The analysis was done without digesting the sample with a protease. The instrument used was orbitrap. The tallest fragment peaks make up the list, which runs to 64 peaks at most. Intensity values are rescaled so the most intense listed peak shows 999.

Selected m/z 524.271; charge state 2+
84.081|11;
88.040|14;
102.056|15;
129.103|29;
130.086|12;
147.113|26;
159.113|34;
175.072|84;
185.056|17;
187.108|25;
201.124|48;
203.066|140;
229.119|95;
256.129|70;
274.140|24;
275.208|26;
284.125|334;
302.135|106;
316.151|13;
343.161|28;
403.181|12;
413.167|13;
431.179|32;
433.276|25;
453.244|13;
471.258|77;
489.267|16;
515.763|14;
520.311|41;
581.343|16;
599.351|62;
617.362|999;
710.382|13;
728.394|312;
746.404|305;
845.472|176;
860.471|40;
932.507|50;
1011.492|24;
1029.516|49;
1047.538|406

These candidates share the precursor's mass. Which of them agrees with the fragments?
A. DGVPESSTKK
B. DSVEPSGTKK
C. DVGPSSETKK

B, that is, DSVEPSGTKK. Series b and y, matched ions: 3 for A, 11 for B and 3 for C.

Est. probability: 99%
Fragment assignments: y1 = 147.113, y2 = 275.208, y4 = 433.276, y5 = 520.311, y6 = 617.362, y7 = 746.404, y8 = 845.472, y9 = 932.507, b2 = 203.066, b3 = 302.135, b4 = 431.179, y1-H2O = 129.103, y1-NH3 = 130.086, y6-H2O = 599.351, y7-H2O = 728.394, b2-H2O = 185.056, b3-H2O = 284.125, b4-H2O = 413.167, a1 = 88.040, a2 = 175.072, a3 = 274.140, a4 = 403.181, parent = 1047.538, internal SV-CO = 159.113, internal SV = 187.108, internal VE-CO = 201.124, internal VE = 229.119, internal SVE = 316.151, internal PSGT = 343.161, internal PSGTK = 471.258, immonium K-NH3 = 84.081, immonium E = 102.056